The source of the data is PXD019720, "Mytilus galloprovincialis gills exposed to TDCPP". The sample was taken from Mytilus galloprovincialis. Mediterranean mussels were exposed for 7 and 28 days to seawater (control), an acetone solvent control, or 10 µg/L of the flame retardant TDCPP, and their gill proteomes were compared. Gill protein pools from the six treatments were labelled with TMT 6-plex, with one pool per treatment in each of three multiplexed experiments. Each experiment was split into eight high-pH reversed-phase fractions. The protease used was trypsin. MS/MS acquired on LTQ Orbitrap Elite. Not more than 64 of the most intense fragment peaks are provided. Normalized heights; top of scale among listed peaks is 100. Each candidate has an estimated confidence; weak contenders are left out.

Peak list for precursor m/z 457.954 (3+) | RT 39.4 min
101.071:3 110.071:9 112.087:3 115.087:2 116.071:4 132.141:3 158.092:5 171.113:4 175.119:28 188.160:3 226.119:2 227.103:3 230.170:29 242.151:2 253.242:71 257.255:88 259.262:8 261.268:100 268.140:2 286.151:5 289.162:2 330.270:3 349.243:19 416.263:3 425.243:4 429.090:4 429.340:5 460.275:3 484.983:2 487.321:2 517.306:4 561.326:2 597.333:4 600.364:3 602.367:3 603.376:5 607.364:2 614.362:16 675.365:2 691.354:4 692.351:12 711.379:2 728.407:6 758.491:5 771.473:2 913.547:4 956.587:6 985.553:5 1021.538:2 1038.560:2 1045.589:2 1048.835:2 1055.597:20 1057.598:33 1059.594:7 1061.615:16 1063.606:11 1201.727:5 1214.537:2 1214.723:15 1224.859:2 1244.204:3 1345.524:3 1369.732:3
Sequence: (tmt)-GK(tmt)NPTLQR
Probability correct: 90%
Runners-up: none close
Calculated monoisotopic mass: 1370.8400 Da | Backbone bonds with an ion: 5 of 7
Labelled peaks: 101.071 [imm. Q], 112.087 [imm. R-NH3], 158.092 [y1-NH3], 175.119 [y1], 230.170 [whole tag], 286.151 [y2-NH3], 416.263 [y3], 517.306 [y4], 597.333 [y5-NH3], 614.362 [y5], 711.379 [y6-NH3], 728.407 [y6], 758.491 [b3], 956.587 [b5]